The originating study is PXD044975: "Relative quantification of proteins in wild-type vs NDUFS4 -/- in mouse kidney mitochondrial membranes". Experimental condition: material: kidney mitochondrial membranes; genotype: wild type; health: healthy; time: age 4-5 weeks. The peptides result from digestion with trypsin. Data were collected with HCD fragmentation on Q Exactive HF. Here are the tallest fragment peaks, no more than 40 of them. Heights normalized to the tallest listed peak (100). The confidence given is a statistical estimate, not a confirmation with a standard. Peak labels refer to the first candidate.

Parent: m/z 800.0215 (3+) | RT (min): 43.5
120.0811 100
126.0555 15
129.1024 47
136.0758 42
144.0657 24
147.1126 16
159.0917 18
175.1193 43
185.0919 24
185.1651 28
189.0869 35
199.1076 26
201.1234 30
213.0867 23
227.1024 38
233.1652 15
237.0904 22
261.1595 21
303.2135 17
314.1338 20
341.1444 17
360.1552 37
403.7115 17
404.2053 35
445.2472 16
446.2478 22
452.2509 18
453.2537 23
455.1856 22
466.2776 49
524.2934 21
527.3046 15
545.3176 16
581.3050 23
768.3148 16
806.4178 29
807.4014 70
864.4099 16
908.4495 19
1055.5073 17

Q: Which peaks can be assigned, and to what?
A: 175.1193 y1+ +R, 303.2135 y2+ +K, 466.2776 y3+ +Y, 581.3050 y4+ +N[+0.9840], 807.4014 y6+ +PE, 404.2053 y6++, 908.4495 y7+ +T, 1055.5073 y8+ +F, 864.4099 y14++, 314.1338 b3+ +DTP, 768.3148 b7+, 189.0869 a2+, 185.0919 int. PD-CO, 199.1076 int. TP, 213.0867 int. PD, 227.1024 int. PE, 341.1444 int. PEN, 360.1552 int. PFD, 455.1856 int. PENN, 120.0811 imm F, 136.0758 imm Y

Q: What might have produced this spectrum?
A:
1. DTPENNPDTPFDFTPEN[+0.9840]YKR (98%)

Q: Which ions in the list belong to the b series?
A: b3 and b7.

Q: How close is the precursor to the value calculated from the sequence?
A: The calculated m/z comes out at 800.0205, for an error of +1.2 ppm.

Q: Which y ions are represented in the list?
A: y1, y2, y3, y4, y6, y7, y8 and y14.